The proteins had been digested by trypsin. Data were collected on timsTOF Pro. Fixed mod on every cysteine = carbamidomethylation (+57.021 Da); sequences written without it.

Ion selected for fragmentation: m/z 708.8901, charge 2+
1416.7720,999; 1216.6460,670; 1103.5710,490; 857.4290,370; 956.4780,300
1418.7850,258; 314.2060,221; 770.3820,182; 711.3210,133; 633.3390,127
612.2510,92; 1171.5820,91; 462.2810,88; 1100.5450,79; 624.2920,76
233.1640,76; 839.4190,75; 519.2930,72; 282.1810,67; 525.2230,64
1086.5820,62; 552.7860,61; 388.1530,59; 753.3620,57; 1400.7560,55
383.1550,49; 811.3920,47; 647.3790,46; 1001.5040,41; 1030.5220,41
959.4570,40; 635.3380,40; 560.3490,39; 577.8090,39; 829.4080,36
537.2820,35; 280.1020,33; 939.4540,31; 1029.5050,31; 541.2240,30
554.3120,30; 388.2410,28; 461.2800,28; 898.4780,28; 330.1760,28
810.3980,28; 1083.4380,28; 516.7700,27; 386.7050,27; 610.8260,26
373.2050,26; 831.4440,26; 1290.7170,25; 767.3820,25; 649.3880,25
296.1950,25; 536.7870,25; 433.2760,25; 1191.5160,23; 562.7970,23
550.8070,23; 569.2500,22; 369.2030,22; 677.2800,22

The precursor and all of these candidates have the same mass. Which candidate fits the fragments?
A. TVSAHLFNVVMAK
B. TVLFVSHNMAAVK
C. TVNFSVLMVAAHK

Answer B: TVLFVSHNMAAVK.

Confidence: secure, 99%
Assignments: prec at 1416.7720; y11 at 1216.6460; y10 at 1103.5710; y8 at 857.4290; b3 at 314.2060; y6 at 633.3390; b11 at 1171.5820; b10 at 1100.5450; y8-H2O at 839.4190; y5 at 519.2930; y7-NH3 at 753.3620; b6 at 647.3790; b5 at 560.3490; y9-NH3 at 939.4540; b9 at 1029.5050; b4 at 461.2800; b8 at 898.4780; b3-H2O at 296.1950